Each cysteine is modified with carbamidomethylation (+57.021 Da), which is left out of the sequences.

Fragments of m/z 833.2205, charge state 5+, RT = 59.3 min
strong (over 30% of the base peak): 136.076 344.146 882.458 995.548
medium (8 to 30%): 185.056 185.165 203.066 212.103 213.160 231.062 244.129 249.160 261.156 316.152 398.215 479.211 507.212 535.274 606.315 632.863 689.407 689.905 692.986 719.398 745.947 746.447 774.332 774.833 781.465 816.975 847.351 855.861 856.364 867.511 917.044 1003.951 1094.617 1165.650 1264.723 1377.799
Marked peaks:
  136.076 imm(Y)
  185.165 internal LV-CO
  203.066 a2
  212.103 internal PN
  213.160 internal LV
  231.062 b2
  244.129 y2-NH3
  261.156 y2
  316.152 a3
  344.146 b3
  398.215 y3
  479.211 a4
  507.212 b4
  535.274 y4
  606.315 y5
  632.863 y11++
  689.407 y12++
  689.905 y12++ 13C
  719.398 y6
  745.947 y13++
  746.447 y13++ 13C
  781.465 y14++
  816.975 y15++
  867.511 y16++
  882.458 y7
  917.044 y17++
  995.548 y8
  1094.617 y9
  1165.650 y10
  1264.723 y11
  1377.799 y12
Candidate: DDLYPNGSGNGSAESSHFFAYLVTAAILVAVLYIAHHNK, near certain, 99%
Mods: none
Elemental formula: C190H281N49O57
Calculated monoisotopic mass: 4161.0596 Da
Error: +1.6 ppm
Matched intensity: 87%
Species: Homo sapiens
Precursor neutral mass: 4161.066 Da

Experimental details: Organism(s): Homo sapiens. Digestion of the proteins employed trypsin. Dissociation method: HCD.